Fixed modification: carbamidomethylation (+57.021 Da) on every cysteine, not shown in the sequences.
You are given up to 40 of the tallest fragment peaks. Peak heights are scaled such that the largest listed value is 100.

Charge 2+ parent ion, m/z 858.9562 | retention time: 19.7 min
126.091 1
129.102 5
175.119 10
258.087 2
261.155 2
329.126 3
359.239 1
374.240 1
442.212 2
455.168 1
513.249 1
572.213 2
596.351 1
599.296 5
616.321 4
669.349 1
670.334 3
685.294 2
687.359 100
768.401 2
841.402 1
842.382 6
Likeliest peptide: KVK[Acetyl]ETSIEQEELNK - doubtful / K[Acetyl]VKETSIEQEELNK - doubtful
Neutral mass: 1715.898 Da
Fragment ions (first sequence): {"261.16": "y2", "374.24": "y3", "129.10": "y1-H2O", "599.30": "b10-NH3 2+", "126.09": "imm(K(ac)-NH3)"}

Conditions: Proteolysis: trypsin. Fragment spectra were generated by HCD and measured on Q Exactive.